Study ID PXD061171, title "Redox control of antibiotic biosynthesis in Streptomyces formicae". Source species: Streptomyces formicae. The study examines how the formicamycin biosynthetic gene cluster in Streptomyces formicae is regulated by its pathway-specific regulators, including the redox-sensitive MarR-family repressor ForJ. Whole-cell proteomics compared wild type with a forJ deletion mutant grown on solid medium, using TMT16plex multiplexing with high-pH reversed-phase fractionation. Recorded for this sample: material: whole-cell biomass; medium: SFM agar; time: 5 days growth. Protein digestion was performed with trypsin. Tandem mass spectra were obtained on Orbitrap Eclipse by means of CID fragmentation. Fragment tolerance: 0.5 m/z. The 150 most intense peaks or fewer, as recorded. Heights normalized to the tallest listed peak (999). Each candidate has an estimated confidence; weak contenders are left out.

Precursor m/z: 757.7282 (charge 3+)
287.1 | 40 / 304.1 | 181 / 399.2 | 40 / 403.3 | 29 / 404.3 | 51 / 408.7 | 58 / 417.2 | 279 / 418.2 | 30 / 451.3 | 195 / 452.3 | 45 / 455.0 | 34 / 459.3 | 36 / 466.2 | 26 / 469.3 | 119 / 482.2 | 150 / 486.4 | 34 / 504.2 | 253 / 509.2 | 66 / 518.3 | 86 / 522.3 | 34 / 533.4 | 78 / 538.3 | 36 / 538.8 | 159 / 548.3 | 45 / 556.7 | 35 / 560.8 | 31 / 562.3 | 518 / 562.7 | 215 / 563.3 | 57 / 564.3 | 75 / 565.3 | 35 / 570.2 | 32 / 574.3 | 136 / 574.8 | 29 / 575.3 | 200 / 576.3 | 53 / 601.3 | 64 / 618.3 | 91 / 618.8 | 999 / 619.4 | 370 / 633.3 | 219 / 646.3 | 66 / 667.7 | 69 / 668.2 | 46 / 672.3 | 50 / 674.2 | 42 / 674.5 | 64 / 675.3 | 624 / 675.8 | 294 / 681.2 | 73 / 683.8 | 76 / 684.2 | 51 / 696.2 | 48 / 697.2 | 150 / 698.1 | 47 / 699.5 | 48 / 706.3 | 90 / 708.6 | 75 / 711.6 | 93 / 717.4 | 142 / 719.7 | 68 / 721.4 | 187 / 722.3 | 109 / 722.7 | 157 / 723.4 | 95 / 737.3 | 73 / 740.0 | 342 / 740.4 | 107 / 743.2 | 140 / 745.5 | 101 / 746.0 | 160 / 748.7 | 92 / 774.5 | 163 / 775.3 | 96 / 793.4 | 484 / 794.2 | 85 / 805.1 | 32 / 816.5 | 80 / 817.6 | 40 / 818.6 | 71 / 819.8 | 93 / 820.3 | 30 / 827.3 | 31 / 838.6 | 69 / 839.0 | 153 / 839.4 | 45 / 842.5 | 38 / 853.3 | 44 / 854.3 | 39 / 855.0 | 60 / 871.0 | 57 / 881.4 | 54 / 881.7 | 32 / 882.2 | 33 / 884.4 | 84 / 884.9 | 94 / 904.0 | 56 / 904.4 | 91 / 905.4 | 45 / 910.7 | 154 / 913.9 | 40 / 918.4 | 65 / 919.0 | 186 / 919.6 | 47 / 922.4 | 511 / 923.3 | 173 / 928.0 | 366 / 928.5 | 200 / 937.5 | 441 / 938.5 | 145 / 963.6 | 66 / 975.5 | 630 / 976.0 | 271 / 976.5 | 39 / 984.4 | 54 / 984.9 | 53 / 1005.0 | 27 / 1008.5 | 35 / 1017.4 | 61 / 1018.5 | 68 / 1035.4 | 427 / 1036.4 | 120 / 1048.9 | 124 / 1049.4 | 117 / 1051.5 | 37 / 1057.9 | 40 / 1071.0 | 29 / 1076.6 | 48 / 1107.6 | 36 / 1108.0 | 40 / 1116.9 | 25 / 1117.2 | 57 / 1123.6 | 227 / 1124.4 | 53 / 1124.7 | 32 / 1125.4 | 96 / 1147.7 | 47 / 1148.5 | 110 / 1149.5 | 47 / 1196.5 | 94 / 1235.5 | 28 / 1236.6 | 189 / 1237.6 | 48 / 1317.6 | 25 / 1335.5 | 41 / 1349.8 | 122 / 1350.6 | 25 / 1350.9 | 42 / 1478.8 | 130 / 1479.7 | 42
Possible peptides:
- [+304.2071]-EVLAGYWLLEC[+57.0215]ESLER, high, 99%
Modifications: a TMTpro tag on the N-terminus and carbamidomethylation on C11; Formula: C96[13C]7H160N22[15N]2O31S; Error: +2.2 ppm; Intensity explained: 51%; Bond coverage: 13 of 15; Precursor neutral mass: 2270.163 Da; Residues the ladder does not order: E1-V2, L3-A4
Interpreted peaks:
287.1  y2-NH3
304.1  y2
417.2  y3
418.2  y3 isotope
504.2  y4
518.3  y8++
533.4  b2
562.3  b7++
574.8  y9++
618.8  b8++
633.3  y5
675.3  b9++
717.4  b4
740.0  b10++
774.5  b5
775.3  y6-H2O
793.4  y6
794.2  y6 isotope
819.8  b11++
884.9  b12++
919.0  b13-H2O++
922.4  y7
923.3  y7 isotope
928.0  b13++
937.5  b6
938.5  b6 isotope
975.5  b14-H2O++
1035.4  y8
1036.4  y8 isotope
1048.9  b15++
1123.6  b7
1124.4  b7 isotope
1148.5  y9
1149.5  y9 isotope
1236.6  b8
1237.6  b8 isotope
1349.8  b9
1350.6  b9 isotope
1478.8  b10